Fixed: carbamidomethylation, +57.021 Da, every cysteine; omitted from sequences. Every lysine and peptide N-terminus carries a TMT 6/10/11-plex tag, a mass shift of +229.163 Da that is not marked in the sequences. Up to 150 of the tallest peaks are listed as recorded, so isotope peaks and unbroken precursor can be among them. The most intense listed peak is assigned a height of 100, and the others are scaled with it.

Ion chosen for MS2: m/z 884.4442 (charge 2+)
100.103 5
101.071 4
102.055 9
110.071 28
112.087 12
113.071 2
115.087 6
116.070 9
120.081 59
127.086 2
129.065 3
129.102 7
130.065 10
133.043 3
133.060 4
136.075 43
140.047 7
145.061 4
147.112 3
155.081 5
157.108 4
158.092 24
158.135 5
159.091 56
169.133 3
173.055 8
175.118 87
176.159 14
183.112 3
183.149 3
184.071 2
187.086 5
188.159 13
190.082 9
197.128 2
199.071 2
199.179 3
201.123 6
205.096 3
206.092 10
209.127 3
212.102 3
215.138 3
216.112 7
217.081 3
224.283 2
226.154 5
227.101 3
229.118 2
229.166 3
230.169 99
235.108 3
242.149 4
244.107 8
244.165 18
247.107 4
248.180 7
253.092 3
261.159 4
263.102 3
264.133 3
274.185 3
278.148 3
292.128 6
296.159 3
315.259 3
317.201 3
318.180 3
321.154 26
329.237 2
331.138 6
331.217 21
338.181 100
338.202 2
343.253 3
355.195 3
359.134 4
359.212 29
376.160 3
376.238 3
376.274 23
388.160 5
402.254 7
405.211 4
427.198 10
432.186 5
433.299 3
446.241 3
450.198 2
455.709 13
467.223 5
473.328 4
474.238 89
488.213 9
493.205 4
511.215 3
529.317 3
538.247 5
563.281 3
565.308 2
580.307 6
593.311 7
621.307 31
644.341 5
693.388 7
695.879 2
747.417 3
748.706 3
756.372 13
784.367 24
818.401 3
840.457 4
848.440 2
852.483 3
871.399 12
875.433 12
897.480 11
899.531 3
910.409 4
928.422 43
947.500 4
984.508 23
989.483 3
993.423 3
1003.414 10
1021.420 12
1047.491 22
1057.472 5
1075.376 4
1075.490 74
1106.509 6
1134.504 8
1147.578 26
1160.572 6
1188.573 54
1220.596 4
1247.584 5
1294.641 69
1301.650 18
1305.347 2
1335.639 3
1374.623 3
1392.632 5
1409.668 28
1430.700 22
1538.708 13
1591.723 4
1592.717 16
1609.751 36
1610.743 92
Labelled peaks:
y1+: 175.118
y2+: 338.181
y3+: 467.223
y4+: 580.307
y5+: 693.388
y6+: 840.457
y7+: 897.480
y8+: 984.508
y9+: 1147.578
y10+: 1294.641
y11+: 1409.668
b1+: 359.212
b2+: 474.238
b3+: 621.307
b4+: 784.367
b5+: 871.399
b6+: 928.422
b7+: 1075.490
b8+: 1188.573
b9+: 1301.650
b10+: 1430.700
y1-H2O+: 157.108
y1-NH3+: 158.092
y2-NH3+: 321.154
y3-NH3+: 450.198
y4-NH3+: 563.281
y11-NH3+: 1392.632
b6-H2O+: 910.409
b7-H2O+: 1057.472
a1+: 331.217
a2+: 446.241
a3+: 593.311
a4+: 756.372
a7+: 1047.491
a8+: 1160.572
precursor-H2O++: 875.433
int. SG: 145.061
int. GF: 205.096
int. DF-CO: 235.108
int. FL: 261.159
int. DF: 263.102
int. SGF: 292.128
int. GFL: 318.180
int. SGFL: 405.211
imm E: 102.055
imm R-NH3: 112.087
imm F: 120.081
imm Y: 136.075
tag ion: 230.169
Peptide call: EDFYSGFLLEYR
Match probability: 99%
Modified residues: only the fixed ones
Formula: C81[13C]4H119N16[15N]O24
Monoisotopic mass: 1766.8718 Da
Intensity explained: 62%
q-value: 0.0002
From protein: Uncharacterized protein (NEMVEDRAFT_v1g245497, A7SIK0)
Location: 430-441
Residues the ladder does not order: none

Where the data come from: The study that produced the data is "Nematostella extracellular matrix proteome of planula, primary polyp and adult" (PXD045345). The biological material was derived from Nematostella vectensis. The sample: material: decellularized mesoglea (extracellular matrix). Protease: trypsin. MS instrument: Q Exactive.